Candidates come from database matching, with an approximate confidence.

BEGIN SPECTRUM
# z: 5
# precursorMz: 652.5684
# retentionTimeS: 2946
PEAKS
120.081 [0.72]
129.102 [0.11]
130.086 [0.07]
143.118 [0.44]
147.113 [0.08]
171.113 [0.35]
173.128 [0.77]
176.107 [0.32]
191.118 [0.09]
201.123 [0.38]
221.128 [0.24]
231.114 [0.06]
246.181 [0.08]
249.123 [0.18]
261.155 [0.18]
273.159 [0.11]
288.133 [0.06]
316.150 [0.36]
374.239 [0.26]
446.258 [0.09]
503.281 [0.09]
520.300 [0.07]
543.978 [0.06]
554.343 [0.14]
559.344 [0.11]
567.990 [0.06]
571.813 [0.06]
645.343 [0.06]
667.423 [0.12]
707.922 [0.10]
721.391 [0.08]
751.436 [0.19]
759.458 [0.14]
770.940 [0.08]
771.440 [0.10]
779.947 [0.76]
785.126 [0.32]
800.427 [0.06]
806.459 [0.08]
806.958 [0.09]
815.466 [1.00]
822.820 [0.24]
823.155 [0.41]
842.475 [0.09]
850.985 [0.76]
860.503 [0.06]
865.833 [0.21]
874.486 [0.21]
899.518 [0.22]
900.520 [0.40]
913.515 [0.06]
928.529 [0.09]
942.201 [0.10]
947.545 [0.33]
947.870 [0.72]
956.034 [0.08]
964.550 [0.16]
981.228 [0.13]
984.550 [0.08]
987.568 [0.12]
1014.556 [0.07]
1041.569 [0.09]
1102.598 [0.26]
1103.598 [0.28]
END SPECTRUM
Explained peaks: y1 +K (147.113); y3 +GG (261.155); y4 +L (374.239); y5 +E (503.281); y13++ (707.922); y14++ +S (751.436); y15+++ +G (520.300); y16+++ +A (543.978); y18++ +VA (900.520); y19++ +Q (964.550); y23+++ (785.126); y24+++ +I (822.820); y25+++ +E (865.833); y26+++ +T (899.518); y27+++ +S (928.529); y28+++ +G (947.545); y29+++ +T (981.228); b2 +VA (171.113); y1-H2O (129.102); y1-NH3 (130.086); y15-NH3++ (771.440); y16-NH3++ (806.958); y17-NH3++ (842.475); y19-NH3++ (956.034); b14-H2O++ (721.391); a2 (143.118); int VT-CO (173.128); int VT (201.123); int FT-CO (221.128); int FT-H2O (231.114); int FT (249.123); Imm-F (120.081); y24+++ M+1 (823.155)
Proposed sequence: VAFTGSTEIGRVIQVAAGSSNLKRVTLELGGK
Conf.: almost certain, 99%
Molecular formula: C142H244N42O45; Mass error: -1.2 ppm; Intensity explained: 53%; Cleavages seen: 18 of 31

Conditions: Species of origin: Homo sapiens. Cleavage enzyme: trypsin. The data were collected using HCD fragmentation.